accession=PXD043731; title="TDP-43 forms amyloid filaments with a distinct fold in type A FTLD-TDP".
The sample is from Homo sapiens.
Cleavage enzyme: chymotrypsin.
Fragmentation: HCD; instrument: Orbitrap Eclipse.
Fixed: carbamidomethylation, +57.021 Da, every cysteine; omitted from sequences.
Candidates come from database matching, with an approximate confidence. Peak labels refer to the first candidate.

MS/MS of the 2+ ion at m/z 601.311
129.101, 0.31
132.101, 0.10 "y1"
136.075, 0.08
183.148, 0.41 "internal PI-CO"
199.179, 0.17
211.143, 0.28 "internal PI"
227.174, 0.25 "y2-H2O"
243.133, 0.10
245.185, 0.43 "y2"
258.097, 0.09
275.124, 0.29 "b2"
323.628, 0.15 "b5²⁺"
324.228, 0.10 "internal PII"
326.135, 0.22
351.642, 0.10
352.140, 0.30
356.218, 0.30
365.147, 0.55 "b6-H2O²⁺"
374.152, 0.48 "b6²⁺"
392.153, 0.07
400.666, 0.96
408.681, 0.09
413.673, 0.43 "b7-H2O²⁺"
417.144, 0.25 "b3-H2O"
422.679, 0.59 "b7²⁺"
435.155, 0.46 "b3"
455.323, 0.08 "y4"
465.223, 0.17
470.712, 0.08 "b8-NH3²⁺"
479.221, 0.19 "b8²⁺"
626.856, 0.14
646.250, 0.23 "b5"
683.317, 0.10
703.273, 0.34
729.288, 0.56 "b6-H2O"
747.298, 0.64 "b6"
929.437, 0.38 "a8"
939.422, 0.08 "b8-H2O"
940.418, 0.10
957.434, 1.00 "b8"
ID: HHCPNTPIIL
Conf.: 99%
Explained intensity: 69% | Backbone bonds with an ion: 7 of 9 | Species: Homo sapiens | Precursor neutral mass: 1200.607 Da